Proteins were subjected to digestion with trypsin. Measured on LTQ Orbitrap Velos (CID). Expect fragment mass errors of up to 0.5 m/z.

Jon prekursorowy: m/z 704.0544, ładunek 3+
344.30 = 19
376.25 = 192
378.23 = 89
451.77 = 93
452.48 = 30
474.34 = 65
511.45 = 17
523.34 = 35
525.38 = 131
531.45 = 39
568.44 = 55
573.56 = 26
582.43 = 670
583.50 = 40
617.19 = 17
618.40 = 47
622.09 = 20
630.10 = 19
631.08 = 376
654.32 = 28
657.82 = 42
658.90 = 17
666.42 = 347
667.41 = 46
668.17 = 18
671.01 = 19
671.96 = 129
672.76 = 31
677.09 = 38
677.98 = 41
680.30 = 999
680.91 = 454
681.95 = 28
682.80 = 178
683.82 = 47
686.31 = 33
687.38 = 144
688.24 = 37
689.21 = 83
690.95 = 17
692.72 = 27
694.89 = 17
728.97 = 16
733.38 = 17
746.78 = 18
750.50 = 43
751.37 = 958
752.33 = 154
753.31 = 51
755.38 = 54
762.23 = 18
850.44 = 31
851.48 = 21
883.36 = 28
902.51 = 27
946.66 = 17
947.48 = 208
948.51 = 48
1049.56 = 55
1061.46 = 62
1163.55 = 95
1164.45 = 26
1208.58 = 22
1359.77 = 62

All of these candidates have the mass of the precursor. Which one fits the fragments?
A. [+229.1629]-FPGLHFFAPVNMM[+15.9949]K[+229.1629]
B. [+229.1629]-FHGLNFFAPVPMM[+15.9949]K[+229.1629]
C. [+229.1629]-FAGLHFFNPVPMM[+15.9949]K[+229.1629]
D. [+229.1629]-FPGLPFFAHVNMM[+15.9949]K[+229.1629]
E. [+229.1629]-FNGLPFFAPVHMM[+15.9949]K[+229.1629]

Final answer: C, [+229.1629]-FAGLHFFNPVPMM[+15.9949]K[+229.1629]. How many b and y ions match? 10 for A, 14 for B, 25 for C, 9 for D and 5 for E.

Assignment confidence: probable, 90%
Runners-up: [+229.1629]-FAGLHFFNPVPM[+15.9949]MK[+229.1629] (outside chance, 10%)
Peak assignments (top candidate): y1 376.25 | b5²⁺ 378.23 | b6²⁺ 451.77 | y6²⁺ 474.34 | y2 523.34 | b7²⁺ 525.38 | y7²⁺ 531.45 | b8²⁺ 582.43 | b4 618.40 | b9²⁺ 631.08 | y3 654.32 | b10²⁺ 680.30 | y4 751.37 | y4 13C 752.33 | b5 755.38 | y5 850.44 | y5 13C 851.48 | b6 902.51 | y6 947.48 | y6 13C 948.51 | b7 1049.56 | y7 1061.46 | b8 1163.55 | b8 13C 1164.45 | y8 1208.58 | b10 1359.77